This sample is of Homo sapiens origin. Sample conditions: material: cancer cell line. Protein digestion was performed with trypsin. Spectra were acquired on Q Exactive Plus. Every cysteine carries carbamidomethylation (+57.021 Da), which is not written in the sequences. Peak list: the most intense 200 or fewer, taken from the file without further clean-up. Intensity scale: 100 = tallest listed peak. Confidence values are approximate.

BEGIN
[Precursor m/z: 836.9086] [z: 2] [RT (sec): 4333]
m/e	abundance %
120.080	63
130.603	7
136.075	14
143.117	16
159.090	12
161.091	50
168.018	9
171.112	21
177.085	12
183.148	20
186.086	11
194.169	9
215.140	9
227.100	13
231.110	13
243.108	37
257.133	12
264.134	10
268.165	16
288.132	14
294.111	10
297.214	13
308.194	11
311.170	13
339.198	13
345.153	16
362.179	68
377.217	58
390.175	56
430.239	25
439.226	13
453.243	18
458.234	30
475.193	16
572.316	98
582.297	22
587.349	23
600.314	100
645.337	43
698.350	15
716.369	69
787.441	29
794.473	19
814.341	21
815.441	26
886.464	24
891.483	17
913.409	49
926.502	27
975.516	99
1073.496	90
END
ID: GAGGFPLPPLS[+79.9663]PGGGAVAA
ID confidence: 0.80
Other contenders: n/a
Precursor neutral mass: 1671.803 Da
Ions assigned:
ion	m/z
Imm-F	120.080
y2	161.091
b3	186.086
b4	243.108
PLP internal	308.194
a5	362.179
b5	390.175
PGGGAV internal	439.226
PPLS[+79.9663] internal	475.193
a7	572.316
b7-H2O	582.297
b7	600.314
y12-H3PO4	975.516
y12	1073.496